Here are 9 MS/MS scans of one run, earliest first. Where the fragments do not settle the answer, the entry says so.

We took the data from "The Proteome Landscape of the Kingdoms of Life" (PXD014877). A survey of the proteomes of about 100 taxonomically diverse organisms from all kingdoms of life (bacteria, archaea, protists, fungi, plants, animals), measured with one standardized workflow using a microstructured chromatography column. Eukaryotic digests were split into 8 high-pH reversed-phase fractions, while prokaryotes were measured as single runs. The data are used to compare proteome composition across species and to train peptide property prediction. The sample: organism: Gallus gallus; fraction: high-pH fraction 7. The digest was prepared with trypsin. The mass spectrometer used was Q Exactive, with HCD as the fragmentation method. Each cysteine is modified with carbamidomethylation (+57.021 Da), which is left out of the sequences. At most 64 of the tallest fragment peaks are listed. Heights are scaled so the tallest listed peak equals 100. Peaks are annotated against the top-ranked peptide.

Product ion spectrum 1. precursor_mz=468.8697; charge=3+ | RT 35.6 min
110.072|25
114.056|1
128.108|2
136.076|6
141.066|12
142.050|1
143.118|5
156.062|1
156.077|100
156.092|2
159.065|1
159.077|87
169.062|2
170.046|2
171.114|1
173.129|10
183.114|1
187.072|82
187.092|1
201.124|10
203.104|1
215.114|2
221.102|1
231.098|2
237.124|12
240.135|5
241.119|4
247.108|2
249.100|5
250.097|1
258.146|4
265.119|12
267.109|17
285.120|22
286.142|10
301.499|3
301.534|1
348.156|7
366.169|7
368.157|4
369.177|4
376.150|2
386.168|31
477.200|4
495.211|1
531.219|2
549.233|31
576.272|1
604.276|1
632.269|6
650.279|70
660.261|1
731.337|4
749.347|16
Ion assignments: none made
Match: no confident match

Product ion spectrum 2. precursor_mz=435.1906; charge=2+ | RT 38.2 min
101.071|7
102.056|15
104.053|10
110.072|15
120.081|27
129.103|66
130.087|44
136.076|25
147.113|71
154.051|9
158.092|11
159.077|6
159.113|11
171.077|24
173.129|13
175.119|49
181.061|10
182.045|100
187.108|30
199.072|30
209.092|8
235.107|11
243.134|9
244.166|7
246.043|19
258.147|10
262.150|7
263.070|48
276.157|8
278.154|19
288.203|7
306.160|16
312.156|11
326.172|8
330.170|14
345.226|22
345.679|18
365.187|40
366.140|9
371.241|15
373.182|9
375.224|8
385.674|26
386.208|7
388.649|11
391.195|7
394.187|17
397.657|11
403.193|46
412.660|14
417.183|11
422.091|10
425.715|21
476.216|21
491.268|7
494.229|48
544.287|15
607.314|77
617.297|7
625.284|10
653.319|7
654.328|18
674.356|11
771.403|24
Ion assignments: none made
Match: unassigned

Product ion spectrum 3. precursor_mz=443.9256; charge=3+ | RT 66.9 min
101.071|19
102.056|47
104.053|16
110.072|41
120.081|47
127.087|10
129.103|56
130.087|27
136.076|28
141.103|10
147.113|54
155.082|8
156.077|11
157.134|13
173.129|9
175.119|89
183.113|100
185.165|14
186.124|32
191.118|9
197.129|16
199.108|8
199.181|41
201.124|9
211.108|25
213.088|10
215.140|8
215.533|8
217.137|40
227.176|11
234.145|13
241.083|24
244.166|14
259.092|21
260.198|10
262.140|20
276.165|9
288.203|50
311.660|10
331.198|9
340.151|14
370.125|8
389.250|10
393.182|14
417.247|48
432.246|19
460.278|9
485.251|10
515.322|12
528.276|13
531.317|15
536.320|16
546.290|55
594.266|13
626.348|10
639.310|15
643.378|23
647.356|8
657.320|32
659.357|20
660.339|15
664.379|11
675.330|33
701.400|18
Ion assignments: none made
Match: no peptide assigned

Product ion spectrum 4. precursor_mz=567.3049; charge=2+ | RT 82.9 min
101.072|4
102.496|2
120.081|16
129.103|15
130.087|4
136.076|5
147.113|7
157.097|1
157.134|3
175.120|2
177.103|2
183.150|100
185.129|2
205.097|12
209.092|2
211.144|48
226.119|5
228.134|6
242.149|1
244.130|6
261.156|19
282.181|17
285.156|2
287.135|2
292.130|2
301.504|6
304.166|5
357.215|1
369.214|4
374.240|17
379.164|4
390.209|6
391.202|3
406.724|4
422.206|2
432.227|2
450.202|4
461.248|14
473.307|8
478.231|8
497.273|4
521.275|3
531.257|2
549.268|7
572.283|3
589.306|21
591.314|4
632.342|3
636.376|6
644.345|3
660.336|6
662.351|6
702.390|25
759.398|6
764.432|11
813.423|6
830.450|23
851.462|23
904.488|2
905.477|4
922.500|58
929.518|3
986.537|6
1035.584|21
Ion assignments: 101.072 [immonium Q] | 120.081 [immonium F] | 175.120 [y1] | 177.103 [a2] | 205.097 [b2] | 285.156 [int GVQ] | 287.135 [int ATN] | 304.166 [b3] | 390.209 [y3] | 406.724 [y7-H2O++] | 432.227 [b4] | 461.248 [y4] | 572.283 [y5-NH3] | 589.306 [y5] | 702.390 [y6] | 813.423 [y7-NH3] | 830.450 [y7] | 929.518 [y8] | 986.537 [y9]
Match: FGVQLQATNR
Posterior probability: 0.99

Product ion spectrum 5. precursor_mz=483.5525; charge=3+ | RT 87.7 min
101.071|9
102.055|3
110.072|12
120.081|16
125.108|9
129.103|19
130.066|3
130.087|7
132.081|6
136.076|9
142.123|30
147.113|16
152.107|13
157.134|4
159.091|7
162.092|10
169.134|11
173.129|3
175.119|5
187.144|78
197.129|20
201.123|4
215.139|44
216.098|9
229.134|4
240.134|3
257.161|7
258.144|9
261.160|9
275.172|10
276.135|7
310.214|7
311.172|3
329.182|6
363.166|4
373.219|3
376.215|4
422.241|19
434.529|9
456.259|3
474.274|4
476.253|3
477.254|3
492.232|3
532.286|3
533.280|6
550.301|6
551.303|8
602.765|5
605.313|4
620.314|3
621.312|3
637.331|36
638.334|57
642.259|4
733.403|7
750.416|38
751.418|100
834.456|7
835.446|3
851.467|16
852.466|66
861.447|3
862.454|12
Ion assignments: none made
Match: no reliable match

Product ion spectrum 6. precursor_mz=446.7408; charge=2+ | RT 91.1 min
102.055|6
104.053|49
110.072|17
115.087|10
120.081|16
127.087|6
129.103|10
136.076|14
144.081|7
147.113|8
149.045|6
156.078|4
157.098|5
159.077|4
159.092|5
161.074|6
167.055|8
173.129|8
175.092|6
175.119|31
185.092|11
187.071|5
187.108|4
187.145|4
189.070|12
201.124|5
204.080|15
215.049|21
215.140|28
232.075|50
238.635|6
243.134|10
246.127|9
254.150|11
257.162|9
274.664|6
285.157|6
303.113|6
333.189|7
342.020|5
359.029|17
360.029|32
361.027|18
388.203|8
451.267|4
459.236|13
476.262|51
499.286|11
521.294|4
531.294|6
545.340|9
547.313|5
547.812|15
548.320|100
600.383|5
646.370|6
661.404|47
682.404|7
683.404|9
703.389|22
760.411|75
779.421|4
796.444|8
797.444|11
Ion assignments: 136.076 [immonium Y] | 175.119 [y1] | 204.080 [a2] | 232.075 [b2] | 274.664 [y4++] | 451.267 [y3] | 531.294 [y4-NH3] | 548.320 [y4] | 661.404 [y5]
Match: ACLPYLR
Posterior probability: 0.70
Likely interfering peptide: IEPSINHVLSAR, 3+, precursor 445.92. Ions: 243.134 [b2] | 333.189 [y3] | 545.340 [y5] | 682.404 [y6] | 796.444 [y7]

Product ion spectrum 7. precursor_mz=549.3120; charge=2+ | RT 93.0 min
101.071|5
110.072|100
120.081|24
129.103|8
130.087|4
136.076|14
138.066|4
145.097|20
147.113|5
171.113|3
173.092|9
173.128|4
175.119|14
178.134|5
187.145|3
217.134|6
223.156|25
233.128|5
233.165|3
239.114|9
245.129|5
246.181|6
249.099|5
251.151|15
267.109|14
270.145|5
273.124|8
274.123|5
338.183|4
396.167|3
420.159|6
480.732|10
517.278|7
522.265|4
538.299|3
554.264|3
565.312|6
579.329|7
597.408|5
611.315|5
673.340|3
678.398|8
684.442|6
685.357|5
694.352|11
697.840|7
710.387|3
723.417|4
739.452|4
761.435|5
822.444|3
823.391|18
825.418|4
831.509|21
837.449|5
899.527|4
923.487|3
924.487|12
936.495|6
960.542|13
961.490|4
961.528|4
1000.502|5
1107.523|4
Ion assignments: 110.072 [immonium H] | 120.081 [immonium F] | 175.119 [y1] | 239.114 [a2] | 249.099 [b2-H2O] | 267.109 [b2] | 396.167 [b3-H2O] | 597.408 [y5] | 684.442 [y6] | 831.509 [y7]
Match: HEFSPVILR
Posterior probability: 0.85

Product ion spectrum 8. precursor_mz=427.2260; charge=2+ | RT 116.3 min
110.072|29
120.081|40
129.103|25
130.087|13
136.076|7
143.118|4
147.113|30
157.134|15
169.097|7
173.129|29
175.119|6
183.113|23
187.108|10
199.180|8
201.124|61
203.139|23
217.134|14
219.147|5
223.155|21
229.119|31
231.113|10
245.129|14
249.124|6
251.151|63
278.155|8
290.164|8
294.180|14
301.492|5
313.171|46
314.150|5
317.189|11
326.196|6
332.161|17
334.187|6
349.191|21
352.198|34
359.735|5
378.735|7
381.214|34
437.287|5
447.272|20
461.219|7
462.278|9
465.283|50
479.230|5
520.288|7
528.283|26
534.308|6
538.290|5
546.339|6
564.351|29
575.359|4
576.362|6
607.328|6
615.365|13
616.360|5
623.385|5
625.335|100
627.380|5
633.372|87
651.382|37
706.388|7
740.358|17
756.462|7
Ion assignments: 120.081 [immonium F] | 129.103 [y1-H2O] | 130.087 [y1-NH3] | 147.113 [y1] | 201.124 [a2] | 229.119 [b2] | 294.180 [y2] | 313.171 [y5++] | 314.150 [int PFS-H2O] | 332.161 [int PFS] | 381.214 [y3] | 479.230 [int PFSF] | 528.283 [y4] | 607.328 [y5-H2O] | 625.335 [y5] | 740.358 [y6]
Match: IDPFSFK
Posterior probability: 0.95

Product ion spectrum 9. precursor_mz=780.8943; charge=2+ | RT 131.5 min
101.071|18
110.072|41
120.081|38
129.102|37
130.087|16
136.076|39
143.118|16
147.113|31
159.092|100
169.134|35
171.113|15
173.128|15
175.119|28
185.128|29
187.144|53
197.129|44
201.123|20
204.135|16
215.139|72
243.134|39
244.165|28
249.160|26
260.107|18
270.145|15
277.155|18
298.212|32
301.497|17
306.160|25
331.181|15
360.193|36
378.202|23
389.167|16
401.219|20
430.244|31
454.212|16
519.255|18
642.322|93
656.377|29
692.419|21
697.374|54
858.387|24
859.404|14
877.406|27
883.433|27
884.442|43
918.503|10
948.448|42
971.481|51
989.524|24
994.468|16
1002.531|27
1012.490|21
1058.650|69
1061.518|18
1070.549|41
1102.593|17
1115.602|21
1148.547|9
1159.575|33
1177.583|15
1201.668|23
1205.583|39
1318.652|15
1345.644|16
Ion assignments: 101.071 [immonium Q] | 129.102 [y1-H2O] | 130.087 [y1-NH3] | 147.113 [y1] | 159.092 [immonium W] | 215.139 [a2] | 243.134 [b2] | 519.255 [y4] | 859.404 [y7-H2O] | 877.406 [y7] | 948.448 [y8] | 1061.518 [y9] | 1148.547 [y10] | 1205.583 [y11] | 1318.652 [y12]
Match: ELLGSLATQEGEWK
Posterior probability: 0.90
Likely interfering peptide: ATDTLPVGIPHVIAR, 2+, precursor 780.45. Ions: 175.119 [y1] | 389.167 [b4] | 692.419 [y6] | 1058.650 [y10] | 1102.593 [b11]